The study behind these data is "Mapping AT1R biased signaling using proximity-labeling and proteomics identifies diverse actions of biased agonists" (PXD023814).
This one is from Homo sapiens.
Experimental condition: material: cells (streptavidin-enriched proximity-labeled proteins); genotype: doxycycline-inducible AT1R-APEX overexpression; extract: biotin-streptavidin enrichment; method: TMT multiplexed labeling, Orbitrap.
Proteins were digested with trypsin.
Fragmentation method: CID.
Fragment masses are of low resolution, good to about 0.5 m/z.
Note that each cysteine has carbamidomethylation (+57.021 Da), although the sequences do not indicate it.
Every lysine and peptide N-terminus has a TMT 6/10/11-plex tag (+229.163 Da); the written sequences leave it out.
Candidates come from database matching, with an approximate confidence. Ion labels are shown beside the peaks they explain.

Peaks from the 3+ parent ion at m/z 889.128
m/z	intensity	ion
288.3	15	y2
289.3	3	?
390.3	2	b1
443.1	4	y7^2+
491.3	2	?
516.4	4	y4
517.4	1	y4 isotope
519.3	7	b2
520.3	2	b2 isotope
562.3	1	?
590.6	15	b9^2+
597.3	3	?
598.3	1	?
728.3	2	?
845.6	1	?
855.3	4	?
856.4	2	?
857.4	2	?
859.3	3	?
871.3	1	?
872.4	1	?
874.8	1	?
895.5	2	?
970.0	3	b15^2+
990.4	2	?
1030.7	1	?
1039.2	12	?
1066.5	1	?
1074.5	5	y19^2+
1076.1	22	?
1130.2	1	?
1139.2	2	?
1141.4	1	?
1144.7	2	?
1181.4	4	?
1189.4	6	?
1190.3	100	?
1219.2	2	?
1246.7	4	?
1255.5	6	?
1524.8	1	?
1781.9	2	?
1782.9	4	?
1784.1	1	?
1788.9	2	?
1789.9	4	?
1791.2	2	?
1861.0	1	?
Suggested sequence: CEAPPAPNLLLTCDRPDLDLR, near certain
Bond coverage: 7 of 20; Taxon: Homo sapiens